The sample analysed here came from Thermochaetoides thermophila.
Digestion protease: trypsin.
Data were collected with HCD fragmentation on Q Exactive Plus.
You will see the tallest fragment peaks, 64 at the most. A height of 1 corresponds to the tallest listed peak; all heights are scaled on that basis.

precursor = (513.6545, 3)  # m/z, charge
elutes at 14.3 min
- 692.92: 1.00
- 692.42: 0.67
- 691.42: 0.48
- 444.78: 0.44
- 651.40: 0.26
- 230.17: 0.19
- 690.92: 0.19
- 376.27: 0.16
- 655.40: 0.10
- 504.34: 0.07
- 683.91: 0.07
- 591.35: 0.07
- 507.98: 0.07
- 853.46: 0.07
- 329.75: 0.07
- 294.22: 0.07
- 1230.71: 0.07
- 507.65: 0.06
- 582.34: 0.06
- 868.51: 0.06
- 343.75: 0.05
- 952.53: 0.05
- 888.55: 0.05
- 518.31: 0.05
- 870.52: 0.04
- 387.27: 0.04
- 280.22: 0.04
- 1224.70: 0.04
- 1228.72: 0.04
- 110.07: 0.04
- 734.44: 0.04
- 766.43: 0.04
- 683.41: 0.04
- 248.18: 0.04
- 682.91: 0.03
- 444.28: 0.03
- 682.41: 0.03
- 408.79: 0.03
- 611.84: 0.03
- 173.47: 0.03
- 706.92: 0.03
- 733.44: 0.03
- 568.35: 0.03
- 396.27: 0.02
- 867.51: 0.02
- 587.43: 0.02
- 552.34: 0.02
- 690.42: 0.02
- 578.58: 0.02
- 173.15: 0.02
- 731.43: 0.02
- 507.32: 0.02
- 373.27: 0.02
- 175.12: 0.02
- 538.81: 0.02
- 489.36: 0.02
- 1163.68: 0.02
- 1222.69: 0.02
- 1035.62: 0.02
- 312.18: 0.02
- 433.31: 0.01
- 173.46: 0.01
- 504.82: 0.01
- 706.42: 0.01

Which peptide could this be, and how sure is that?
[TMT6plex]-K[TMT6plex]VSDFQK[TMT6plex], 99%

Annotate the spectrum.
376.27: y1
504.34: y2
651.40: y3
766.43: y4
853.46: y5
952.53: y6
587.43: b1
294.22: b1++
343.75: b2++
387.27: b3++
888.55: b4
444.78: b4++
1035.62: b5
518.31: b5++
1163.68: b6
582.34: b6++
507.65: prec-H2O+++
507.98: prec-NH3+++
230.17: whole tag

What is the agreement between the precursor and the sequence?
The calculated m/z comes out at 513.6552, for an error of -1.3 ppm.

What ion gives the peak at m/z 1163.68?
The peak at m/z 1163.68 comes from b6, that is, the first 6 residues (KVSDFQ), charge 1+.